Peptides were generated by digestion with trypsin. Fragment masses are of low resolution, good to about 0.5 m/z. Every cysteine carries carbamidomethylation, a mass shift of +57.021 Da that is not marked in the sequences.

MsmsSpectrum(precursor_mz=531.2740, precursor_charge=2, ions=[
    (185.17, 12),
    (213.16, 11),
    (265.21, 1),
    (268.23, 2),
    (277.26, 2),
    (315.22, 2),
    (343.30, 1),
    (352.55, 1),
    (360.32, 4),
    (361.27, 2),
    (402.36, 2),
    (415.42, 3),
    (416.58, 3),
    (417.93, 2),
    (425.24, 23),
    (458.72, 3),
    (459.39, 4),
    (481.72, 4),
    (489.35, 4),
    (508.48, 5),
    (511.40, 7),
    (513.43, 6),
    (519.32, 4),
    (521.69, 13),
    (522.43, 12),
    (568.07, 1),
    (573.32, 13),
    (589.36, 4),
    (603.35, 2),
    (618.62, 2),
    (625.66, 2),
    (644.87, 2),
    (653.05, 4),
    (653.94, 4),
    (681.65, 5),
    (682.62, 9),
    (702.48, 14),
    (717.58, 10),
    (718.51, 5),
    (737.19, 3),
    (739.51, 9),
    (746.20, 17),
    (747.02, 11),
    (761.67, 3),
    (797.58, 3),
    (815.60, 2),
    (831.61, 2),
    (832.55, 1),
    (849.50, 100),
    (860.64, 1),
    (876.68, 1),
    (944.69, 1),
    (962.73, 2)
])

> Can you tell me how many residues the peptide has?
9 amino acid residues.

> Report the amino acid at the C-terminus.
It is valine (V).

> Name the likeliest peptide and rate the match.
VIFENGHFV
Confidence: almost certain
Alternatives: nothing close

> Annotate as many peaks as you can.
ion	m/z
a2	185.17
b2	213.16
y2	265.21
b3	360.32
y7^2+	425.24
y4	459.39
b4	489.35
parent-18^2+	522.43
y5	573.32
b5	603.35
y6	702.48
b7	797.58
y7	849.50
y8	962.73

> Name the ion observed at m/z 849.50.
m/z 849.50 is identified as y7, representing the last 7 residues (FENGHFV), charge 1+.